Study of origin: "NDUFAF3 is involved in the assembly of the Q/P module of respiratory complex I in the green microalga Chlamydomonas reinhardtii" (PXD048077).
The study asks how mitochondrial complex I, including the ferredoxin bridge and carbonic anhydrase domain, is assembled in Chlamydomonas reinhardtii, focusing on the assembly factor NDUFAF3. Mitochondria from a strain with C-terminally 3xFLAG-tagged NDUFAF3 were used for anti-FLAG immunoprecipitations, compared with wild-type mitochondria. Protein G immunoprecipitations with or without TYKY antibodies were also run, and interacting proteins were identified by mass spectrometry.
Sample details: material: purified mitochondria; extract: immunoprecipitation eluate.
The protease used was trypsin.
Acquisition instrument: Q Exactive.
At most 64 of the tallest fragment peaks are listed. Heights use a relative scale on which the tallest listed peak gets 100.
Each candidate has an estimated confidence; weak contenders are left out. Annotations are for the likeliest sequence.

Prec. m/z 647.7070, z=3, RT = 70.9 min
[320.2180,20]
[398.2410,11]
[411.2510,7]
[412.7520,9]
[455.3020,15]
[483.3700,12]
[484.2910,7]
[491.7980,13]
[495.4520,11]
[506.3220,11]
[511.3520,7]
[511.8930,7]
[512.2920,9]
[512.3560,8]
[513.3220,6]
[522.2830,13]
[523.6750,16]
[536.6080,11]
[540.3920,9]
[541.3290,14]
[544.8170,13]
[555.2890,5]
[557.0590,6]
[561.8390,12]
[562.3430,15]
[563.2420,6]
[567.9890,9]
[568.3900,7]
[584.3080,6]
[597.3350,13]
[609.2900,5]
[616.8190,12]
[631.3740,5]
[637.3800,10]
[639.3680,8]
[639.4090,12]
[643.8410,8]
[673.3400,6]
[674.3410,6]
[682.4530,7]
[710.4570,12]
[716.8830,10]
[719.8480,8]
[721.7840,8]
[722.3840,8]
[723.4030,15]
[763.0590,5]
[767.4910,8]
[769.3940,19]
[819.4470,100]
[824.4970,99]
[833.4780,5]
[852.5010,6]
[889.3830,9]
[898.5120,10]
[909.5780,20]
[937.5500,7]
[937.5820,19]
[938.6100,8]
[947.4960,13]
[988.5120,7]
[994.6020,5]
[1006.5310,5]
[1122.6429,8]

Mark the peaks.
522.2830 y4+
722.3840 y6+
819.4470 y7+
947.4960 y8+
511.3520 b5+
568.3900 b6+
639.4090 b7+
320.2180 b7++
710.4570 b8+
767.4910 b9+
824.4970 b10+
412.7520 b10++
937.5820 b11+
994.6020 b12+
1122.6429 b13+
561.8390 b13++
898.5120 y19-NH3++
673.3400 internal PLSMLM
562.3430 b13++ isotope

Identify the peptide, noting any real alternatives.
1) KVAVLGAAGGIGQPLSMLMK (prob. 0.99)

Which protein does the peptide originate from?
Malate dehydrogenase, mitochondrial (Q42686), residues 64 to 83 (other genes whose proteins hold it: 1).